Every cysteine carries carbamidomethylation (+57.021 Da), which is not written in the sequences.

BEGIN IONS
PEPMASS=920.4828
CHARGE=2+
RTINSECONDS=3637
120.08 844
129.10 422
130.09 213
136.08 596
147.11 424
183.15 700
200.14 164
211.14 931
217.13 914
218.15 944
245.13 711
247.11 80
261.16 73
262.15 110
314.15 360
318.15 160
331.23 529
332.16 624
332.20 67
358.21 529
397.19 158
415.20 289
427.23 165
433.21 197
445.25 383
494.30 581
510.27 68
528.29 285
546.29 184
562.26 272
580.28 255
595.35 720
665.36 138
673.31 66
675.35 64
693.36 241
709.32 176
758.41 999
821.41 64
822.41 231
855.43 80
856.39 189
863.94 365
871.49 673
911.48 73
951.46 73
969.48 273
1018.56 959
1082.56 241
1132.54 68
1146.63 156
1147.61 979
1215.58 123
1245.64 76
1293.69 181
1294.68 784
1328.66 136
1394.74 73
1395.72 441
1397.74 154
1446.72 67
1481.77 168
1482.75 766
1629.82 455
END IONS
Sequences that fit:
#1 IPFSTFQ(deam)FLYTYIAK	firm
Chemical formula: C93H130N16O23 | Mass error: +0.9 ppm | Share of listed intensity explained: 88% | Cleavages seen: 14 of 14
Fragment matches: 120.08 [immonium F] | 129.10 [y_1-H2O] | 130.09 [y_1-NH3] | 136.08 [immonium Y] | 147.11 [y_1] | 183.15 [a_2] | 200.14 [y_2-H2O] | 211.14 [b_2] | 217.13 [internal-PF-CO] | 218.15 [y_2] | 245.13 [internal-PF] | 261.16 [internal-FL] | 314.15 [internal-PFS-H2O] | 331.23 [y_3] | 332.16 [internal-PFS] | 358.21 [b_3] | 427.23 [b_4-H2O] | 433.21 [internal-PFST] | 445.25 [b_4] | 494.30 [y_4] | 528.29 [b_5-H2O] | 546.29 [b_5] | 580.28 [internal-PFSTF] | 595.35 [y_5] | 675.35 [b_6-H2O] | 693.36 [b_6] | 709.32 [internal-PFSTFQ(deam)] | 758.41 [y_6] | 822.41 [b_7] | 855.43 [y_14-NH3++] | 863.94 [y_14++] | 871.49 [y_7] | 911.48 [p-H2O++] | 951.46 [b_8-H2O] | 969.48 [b_8] | 1018.56 [y_8] | 1082.56 [b_9] | 1147.61 [y_9] | 1294.68 [y_10] | 1328.66 [b_11-H2O] | 1395.72 [y_11] | 1482.75 [y_12] | 1629.82 [y_13]

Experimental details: Species of origin: Homo sapiens. Digestion protease: trypsin. The fragmentation method was HCD.